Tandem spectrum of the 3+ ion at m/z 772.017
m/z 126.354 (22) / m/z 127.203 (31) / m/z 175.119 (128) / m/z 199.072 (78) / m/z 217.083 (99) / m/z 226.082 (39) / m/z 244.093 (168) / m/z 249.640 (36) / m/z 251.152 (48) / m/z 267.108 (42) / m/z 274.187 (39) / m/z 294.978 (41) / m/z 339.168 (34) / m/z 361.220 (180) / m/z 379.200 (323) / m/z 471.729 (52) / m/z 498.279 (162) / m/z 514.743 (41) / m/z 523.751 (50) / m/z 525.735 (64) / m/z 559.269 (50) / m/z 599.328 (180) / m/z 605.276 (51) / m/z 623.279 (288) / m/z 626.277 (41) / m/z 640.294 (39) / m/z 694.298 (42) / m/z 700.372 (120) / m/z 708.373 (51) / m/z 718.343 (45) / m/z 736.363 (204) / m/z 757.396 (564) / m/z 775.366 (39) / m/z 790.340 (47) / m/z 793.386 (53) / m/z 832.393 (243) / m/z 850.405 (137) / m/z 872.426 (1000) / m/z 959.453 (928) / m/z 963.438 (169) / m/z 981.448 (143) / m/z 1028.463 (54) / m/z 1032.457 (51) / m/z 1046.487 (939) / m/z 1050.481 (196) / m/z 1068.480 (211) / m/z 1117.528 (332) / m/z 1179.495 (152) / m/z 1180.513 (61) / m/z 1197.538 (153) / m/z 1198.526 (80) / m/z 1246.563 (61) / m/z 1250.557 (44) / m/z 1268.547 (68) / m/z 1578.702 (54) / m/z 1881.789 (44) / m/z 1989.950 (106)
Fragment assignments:
- 175.119: y1
- 274.187: y2
- 361.220: y3
- 498.279: y4
- 249.640: y4 2+
- 599.328: y5
- 700.372: y6
- 757.396: y7
- 379.200: y7 2+
- 872.426: y8
- 959.453: y9
- 1046.487: y10
- 523.751: y10 2+
- 1117.528: y11
- 559.269: y11 2+
- 1246.563: y12
- 1578.702: y16
- 244.093: b2
- 623.279: b5
- 736.363: b6
- 793.386: b7
- 850.405: b8
- 981.448: b9
- 1068.480: b10
- 1268.547: b12
- 514.743: y10-H2O 2+
- 226.082: b2-H2O
- 339.168: b3-H2O
- 605.276: b5-H2O
- 775.366: b7-H2O
- 832.393: b8-H2O
- 963.438: b9-H2O
- 1050.481: b10-H2O
- 525.735: b10-H2O 2+
- 1250.557: b12-H2O
- 626.277: b12-NH3 2+
- 708.373: a6
- 199.072: SE-H2O internal
- 217.083: SE internal
- 251.152: HL internal
- 267.108: EH internal
Hits:
  ENLEHLGGMSEASSDGTTHSVR | 0.99
Mods: none
Formula: C92H148N30O38S
Matched intensity: 88%
Bond coverage: 18 of 21
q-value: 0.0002
Measured neutral mass: 2313.029 Da

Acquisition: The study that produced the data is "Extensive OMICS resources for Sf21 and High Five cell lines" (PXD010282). The study's record names Spodoptera frugiperda and Trichoplusia ni. Sample details: strain: High Five; material: cells; extract: tryptic peptides, high pH reversed-phase prefractionated; method: MaxQuant Andromeda peak list, HCD FTMS. Peptides were generated by digestion with trypsin. Charge deconvolution was applied to those fragments whose charge was readable.